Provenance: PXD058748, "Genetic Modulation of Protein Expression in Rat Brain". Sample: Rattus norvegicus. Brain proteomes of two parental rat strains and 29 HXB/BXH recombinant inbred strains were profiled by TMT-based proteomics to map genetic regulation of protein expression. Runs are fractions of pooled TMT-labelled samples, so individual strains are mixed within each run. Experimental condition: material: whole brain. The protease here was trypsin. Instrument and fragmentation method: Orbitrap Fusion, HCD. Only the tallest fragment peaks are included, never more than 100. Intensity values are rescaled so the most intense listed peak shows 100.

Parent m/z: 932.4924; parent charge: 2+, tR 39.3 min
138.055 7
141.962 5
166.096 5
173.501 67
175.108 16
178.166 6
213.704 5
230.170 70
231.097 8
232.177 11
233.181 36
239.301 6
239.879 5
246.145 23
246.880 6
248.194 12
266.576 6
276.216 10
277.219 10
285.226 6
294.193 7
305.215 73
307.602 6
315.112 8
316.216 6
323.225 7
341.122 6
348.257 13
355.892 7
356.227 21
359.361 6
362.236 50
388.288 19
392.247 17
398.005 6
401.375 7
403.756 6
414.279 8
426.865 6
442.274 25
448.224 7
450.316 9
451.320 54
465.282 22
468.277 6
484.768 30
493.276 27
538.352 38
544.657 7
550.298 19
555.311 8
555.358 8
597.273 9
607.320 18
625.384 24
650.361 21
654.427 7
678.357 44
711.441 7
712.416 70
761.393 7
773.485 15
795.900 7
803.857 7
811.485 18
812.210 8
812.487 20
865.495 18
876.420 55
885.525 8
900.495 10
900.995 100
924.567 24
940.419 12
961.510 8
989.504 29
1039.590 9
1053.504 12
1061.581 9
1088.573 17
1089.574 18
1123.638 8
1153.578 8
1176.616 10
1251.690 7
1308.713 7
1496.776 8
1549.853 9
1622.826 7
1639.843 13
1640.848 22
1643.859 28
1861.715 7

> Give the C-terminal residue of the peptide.
Lysine, K.

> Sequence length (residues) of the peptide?
A total of 13 residues.

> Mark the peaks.
451.320: y1, 538.352: y2, 625.384: y3, 712.416: y4, 811.485: y5, 924.567: y6, 1039.590: y7, 362.236: b1, 493.276: b2, 550.298: b3, 607.320: b4, 678.357: b5, 940.419: b7, 1053.504: b8, 761.393: b6-CH4SO, 876.420: b7-CH4SO, 989.504: b8-CH4SO, 1088.573: b9-CH4SO, 465.282: a2, 650.361: a5, 900.495: precursor-CH4SO^2, 305.215: whole tag, 1089.574: b9-CH4SO M+1

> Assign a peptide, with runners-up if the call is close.
1. [TMTpro]-GMGGAM[Oxidation]DLVSSSK[TMTpro] (very high)

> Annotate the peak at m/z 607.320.
The peak at m/z 607.320 is assigned to b4, which represents the first 4 residues (GMGG), charge 1+.

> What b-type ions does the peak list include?
b1, b2, b3, b4, b5, b7 and b8.